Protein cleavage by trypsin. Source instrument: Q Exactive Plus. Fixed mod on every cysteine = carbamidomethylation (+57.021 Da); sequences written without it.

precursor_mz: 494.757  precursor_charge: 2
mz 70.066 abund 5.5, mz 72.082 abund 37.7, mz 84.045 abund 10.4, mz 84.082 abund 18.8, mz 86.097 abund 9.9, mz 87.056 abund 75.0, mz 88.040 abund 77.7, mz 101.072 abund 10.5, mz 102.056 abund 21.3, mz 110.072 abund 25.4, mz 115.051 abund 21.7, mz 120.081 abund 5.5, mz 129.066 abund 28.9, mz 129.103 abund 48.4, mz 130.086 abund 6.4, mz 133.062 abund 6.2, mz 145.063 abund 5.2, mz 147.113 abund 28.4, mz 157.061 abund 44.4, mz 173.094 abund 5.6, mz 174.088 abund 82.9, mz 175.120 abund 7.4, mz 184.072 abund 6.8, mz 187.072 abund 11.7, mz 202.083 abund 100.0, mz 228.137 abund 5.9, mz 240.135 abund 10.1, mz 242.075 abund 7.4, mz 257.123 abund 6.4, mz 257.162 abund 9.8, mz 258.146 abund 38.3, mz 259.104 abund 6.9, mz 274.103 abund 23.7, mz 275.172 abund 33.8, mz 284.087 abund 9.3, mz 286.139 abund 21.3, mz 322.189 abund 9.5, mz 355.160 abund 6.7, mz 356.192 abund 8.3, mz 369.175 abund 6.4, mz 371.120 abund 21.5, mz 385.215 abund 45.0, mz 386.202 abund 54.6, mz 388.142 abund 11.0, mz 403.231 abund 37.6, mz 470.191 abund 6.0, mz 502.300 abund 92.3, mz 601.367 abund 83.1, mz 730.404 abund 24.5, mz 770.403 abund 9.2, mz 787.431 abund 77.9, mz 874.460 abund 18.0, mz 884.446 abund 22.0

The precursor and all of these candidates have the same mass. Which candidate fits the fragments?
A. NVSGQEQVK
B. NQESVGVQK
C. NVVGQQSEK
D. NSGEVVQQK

Answer: D (NSGEVVQQK).

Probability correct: 0.99
Peak assignments:
m/z 147.113: y1 +K
m/z 275.172: y2 +Q
m/z 403.231: y3 +Q
m/z 502.300: y4 +V
m/z 601.367: y5 +V
m/z 730.404: y6 +E
m/z 787.431: y7 +G
m/z 874.460: y8 +S
m/z 202.083: b2 +NS
m/z 259.104: b3 +G
m/z 388.142: b4 +E
m/z 129.103: y1-H2O
m/z 130.086: y1-NH3
m/z 257.162: y2-H2O
m/z 258.146: y2-NH3
m/z 386.202: y3-NH3
m/z 770.403: y7-NH3
m/z 385.215: y7-H2O^2
m/z 184.072: b2-H2O
m/z 242.075: b3-NH3
m/z 371.120: b4-NH3
m/z 470.191: b5-NH3
m/z 87.056: a1
m/z 174.088: a2
m/z 145.063: internal SG
m/z 187.072: internal GE
m/z 228.137: internal VQ
m/z 257.123: internal QQ
m/z 274.103: internal SGE
m/z 286.139: internal GEV
m/z 356.192: internal VQQ
m/z 72.082: V immonium
m/z 84.045: E-H2O immonium
m/z 84.082: K-NH3 immonium
m/z 101.072: Q immonium
m/z 102.056: E immonium